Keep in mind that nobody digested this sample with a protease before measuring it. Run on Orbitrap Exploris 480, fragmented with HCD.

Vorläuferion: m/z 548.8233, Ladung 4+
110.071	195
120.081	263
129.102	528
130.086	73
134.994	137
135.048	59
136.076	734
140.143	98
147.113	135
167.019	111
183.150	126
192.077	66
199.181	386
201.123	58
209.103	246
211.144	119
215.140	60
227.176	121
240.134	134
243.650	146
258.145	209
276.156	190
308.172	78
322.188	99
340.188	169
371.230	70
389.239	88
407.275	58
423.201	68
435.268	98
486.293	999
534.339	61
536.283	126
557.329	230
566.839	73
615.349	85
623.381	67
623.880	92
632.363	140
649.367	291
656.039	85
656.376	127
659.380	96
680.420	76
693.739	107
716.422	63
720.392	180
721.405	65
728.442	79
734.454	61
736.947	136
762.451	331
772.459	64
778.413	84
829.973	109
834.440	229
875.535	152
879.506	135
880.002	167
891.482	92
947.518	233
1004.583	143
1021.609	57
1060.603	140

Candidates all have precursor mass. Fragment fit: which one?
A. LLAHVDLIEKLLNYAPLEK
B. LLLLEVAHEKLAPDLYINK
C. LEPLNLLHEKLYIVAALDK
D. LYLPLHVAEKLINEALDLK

(A)

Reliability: almost certain
Assigned peaks:
| m/z | ion |
|---|---|
| 486.293 | y4 |
| 136.076 | imm(Y) |
| 129.102 | y1-H2O |
| 199.181 | a2 |
| 762.451 | b7 |
| 649.367 | b6 |
| 209.103 | int AH |
| 947.518 | y8 |
| 557.329 | y5 |
| 834.440 | y7 |
| 258.145 | y2-H2O |
| 110.071 | imm(H) |
| 276.156 | y2 |
| 720.392 | y6 |
| 340.188 | int PLE |
| 880.002 | y15²⁺ 13C |
| 875.535 | b8 |
| 243.650 | y4²⁺ |
| 1004.583 | b9 |
| 632.363 | y16³⁺ |
| 1060.603 | y9 |
| 736.947 | b13²⁺ |
| 879.506 | y15²⁺ |
| 147.113 | y1 |
| 656.376 | y17³⁺ 13C |
| 183.150 | int PL-CO |
| 227.176 | b2 |
| 211.144 | int PL |
| 829.973 | y14²⁺ |
| 693.739 | y18³⁺ |
| 322.188 | int LAH |
| 435.268 | b4 |
| 659.380 | y11²⁺ |
| 623.880 | b11²⁺ 13C |
| 389.239 | y3 |
| 656.039 | y17³⁺ |
| 308.172 | int AHV |
| 130.086 | y1-NH3 |
| 566.839 | b10²⁺ |
| 371.230 | y3-H2O |
| 423.201 | int AHVD |
| 623.381 | b11²⁺ |
| 772.459 | y13²⁺ |
| 734.454 | a7 |
| 534.339 | b5 |
| 407.275 | a4 |